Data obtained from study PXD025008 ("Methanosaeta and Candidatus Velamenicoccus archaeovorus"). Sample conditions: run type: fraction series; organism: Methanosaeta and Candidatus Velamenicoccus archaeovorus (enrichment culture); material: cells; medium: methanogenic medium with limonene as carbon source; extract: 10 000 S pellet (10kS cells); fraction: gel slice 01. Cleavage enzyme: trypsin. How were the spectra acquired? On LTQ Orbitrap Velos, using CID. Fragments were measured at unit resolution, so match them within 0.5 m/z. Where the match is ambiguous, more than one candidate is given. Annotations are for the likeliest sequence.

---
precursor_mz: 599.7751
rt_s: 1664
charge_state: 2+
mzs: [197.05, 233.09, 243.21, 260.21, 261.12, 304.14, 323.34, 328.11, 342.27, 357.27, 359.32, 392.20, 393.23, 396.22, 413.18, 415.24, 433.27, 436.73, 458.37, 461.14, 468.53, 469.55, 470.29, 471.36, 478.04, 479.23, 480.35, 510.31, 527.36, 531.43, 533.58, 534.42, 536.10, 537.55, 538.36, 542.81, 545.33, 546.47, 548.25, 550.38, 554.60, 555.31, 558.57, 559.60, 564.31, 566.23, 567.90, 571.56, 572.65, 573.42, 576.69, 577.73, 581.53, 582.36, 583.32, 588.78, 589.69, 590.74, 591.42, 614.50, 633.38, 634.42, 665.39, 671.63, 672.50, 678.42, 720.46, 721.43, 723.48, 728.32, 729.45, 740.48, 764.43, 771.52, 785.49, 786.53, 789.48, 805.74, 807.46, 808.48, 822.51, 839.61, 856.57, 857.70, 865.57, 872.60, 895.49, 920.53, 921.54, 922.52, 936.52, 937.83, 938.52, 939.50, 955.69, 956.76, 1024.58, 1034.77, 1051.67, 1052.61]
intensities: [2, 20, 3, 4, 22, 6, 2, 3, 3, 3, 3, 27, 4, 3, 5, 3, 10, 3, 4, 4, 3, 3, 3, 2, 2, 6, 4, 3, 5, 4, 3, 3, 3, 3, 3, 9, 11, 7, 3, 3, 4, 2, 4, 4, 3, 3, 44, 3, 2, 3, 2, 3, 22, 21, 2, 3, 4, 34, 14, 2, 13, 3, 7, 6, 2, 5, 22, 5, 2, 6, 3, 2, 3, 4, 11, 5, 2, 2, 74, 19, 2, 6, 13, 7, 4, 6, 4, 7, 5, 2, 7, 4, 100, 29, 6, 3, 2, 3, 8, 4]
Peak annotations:
y(2) +ER: 304.14
y(3) +E: 433.27
y(5) +SL: 633.38
y(6) +S: 720.46
y(7) +S: 807.46
y(8) +M: 938.52
y(9) +I: 1051.67
b(2) +M(ox)I: 261.12
b(3) +M: 392.20
b(4) +S: 479.23
b(5) +S: 566.23
b(8) +SLE: 895.49
b(9) +E: 1024.58
y(3)-H2O: 415.24
y(7)-H2O: 789.48
y(8)-H2O: 920.53
b(2)-H2O: 243.21
b(5)-H2O: 548.25
a(2): 233.09
prec-H2O 2+: 590.74
b(3) M+1: 393.23
y(5) M+1: 634.42
y(6) M+1: 721.43
y(7) M+1: 808.48
y(8) M+1: 939.50
y(9) M+1: 1052.61
Suggested sequence: M(ox)IMSSSLEER
Estimated confidence: 0.99
Could also be: none
Molecular formula: C47H83N13O19S2 | Calculated mass: 1197.5370 Da | Precursor mass error: -1.1 ppm | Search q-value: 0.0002 | Precursor neutral mass: 1197.536 Da | Order not fixed by the main ion series: S6-L7